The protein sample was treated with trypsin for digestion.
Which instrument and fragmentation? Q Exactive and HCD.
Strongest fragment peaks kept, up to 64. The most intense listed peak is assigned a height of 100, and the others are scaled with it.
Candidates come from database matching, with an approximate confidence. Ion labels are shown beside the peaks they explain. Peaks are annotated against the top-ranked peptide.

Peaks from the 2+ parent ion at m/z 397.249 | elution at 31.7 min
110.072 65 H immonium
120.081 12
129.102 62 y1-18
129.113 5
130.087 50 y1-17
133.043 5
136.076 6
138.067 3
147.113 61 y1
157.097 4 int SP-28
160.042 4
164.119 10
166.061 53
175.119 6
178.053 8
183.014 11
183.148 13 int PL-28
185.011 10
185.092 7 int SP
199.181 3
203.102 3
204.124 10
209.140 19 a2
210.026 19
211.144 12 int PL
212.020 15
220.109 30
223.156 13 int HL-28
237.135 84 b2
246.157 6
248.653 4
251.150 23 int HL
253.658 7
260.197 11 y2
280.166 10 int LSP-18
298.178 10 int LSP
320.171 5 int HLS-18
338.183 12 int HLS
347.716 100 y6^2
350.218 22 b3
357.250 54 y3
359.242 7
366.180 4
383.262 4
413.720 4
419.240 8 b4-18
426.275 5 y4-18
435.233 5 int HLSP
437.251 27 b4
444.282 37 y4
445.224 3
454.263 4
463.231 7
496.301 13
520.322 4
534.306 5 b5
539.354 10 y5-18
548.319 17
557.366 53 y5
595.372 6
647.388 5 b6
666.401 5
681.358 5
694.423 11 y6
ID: VHLSPLK [secure]
Modified residues: none; Elemental formula: C37H64N10O9; Theoretical neutral mass: 792.4858 Da; Share of listed intensity explained: 72%; Cleavages seen: 6 of 6; Neutral mass: 792.483 Da; Order not shown by the fragments: none